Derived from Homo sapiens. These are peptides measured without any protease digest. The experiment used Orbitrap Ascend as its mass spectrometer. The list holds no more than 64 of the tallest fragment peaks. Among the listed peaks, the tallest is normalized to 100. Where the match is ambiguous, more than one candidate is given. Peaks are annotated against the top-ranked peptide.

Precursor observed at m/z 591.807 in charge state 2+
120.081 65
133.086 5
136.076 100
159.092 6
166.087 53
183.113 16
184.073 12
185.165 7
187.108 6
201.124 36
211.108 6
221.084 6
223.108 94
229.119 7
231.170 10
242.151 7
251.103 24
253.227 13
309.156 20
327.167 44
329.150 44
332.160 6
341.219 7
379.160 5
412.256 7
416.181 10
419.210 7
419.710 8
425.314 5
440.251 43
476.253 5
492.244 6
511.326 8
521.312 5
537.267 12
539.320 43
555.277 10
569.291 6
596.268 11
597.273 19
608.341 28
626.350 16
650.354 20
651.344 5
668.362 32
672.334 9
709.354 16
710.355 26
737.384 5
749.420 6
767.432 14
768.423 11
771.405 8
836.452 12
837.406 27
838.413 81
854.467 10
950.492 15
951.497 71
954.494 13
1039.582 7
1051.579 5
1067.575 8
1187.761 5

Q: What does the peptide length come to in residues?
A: 10 residues in total.

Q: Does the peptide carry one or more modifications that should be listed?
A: No.

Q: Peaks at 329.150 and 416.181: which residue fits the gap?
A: A gap of 87.031 fits serine (S), residue mass 87.032.

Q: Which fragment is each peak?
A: [(166.087, "y1"), (329.150, "y2"), (416.181, "y3"), (954.494, "y8"), (229.119, "b2"), (555.277, "b5"), (668.362, "b6"), (767.432, "b7"), (854.467, "b8"), (211.108, "b2-H2O"), (537.267, "b5-H2O"), (650.354, "b6-H2O"), (749.420, "b7-H2O"), (836.452, "b8-H2O"), (201.124, "a2"), (309.156, "int(PTQ-H2O)"), (327.167, "int(PTQ)"), (341.219, "int(QLV)"), (440.251, "int(PTQL)"), (539.320, "int(PTQLV)"), (626.350, "int(PTQLVS)"), (120.081, "imm F"), (136.076, "imm Y")]

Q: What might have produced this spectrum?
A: EVPTQLVSYF
How sure: high, 99%
Close rivals: none close
Further peaks fit a co-eluting peptide: THDELIQLVL (2+), giving y2 231.170, b5 596.268, b6 709.354, b7 837.406, b8 950.492